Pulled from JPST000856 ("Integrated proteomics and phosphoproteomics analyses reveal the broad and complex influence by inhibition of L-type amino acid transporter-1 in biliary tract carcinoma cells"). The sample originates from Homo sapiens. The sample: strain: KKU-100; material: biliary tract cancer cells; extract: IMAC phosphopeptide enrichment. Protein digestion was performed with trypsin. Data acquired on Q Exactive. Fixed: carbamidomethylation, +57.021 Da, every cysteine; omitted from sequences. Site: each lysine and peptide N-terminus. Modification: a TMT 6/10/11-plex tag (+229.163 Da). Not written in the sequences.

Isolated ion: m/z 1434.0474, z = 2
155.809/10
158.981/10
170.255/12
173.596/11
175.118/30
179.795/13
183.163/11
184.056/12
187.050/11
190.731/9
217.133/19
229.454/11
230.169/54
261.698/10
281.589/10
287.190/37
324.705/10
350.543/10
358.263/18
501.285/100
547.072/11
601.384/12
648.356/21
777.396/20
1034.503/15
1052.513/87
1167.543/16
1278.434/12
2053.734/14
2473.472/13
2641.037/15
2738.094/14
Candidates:
#1 GVDFES(+79.97)S(+79.97)EDDDDDPFMNTSSLR - 90%
Molecular formula: C109[13C]4H170N27[15N]O53P2S; Monoisotopic mass: 2866.0769 Da; Mass error: +1.2 ppm; Share of listed intensity explained: 60%; Backbone bonds with an ion: 7 of 21; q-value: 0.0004; From protein: Double-strand break repair protein MRE11 (MRE11, P49959); Position in protein: 683-704; Residues the ladder does not order: V2-D3, S6-D12, P14-L21
Assignments:
175.118,y1+ +R
1052.513,y9+
1167.543,y10+ +D
287.190,b1+ +G
501.285,b3+ +VD
648.356,b4+ +F
777.396,b5+ +E
1034.503,y9-H2O+
358.263,a2+
230.169,cleaved tag